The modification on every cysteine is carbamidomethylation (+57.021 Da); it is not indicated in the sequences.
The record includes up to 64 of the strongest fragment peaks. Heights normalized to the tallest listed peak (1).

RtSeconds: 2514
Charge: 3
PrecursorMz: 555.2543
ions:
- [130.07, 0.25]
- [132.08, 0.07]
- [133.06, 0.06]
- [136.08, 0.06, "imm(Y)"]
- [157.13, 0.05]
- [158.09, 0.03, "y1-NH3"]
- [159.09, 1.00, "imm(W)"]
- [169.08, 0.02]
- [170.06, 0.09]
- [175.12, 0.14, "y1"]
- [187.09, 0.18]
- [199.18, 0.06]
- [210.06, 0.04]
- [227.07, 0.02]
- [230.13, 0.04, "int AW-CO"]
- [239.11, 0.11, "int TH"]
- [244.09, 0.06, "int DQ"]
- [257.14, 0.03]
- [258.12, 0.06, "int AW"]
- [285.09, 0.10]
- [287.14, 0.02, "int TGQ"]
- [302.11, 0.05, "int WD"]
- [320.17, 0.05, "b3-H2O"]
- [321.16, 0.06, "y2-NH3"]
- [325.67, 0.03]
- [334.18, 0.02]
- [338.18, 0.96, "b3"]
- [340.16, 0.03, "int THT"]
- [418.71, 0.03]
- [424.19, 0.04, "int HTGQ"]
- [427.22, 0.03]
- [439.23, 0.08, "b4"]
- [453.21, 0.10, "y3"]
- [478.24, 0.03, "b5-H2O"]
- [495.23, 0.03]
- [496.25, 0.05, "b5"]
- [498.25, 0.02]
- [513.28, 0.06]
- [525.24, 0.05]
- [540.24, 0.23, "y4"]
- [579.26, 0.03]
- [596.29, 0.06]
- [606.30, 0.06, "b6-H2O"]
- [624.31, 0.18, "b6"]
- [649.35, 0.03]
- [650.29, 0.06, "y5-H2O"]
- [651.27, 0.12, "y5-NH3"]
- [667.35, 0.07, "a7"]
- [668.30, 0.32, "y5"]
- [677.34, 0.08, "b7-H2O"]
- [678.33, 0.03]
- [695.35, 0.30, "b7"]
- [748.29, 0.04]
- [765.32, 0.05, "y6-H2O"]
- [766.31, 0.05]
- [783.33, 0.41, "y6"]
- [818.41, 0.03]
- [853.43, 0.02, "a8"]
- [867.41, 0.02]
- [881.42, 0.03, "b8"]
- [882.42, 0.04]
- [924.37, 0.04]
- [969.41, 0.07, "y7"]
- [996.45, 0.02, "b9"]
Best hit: VTHTGQAWDQSDYR
Match confidence: confident
PTMs: none; Theoretical neutral mass: 1662.7386 Da; Share of listed intensity explained: 75%; Cleavages seen: 10 of 13; Organism: Caenorhabditis elegans; Neutral mass: 1662.741 Da

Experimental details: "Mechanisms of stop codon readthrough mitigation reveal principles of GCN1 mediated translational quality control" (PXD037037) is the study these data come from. Species listed for the study: Caenorhabditis elegans and Homo sapiens. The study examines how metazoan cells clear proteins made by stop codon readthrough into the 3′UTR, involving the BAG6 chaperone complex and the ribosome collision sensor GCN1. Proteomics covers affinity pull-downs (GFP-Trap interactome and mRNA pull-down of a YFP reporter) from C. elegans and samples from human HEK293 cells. Protein cleavage by trypsin. The mass spectrometer used was Q Exactive HF, with HCD as the fragmentation method.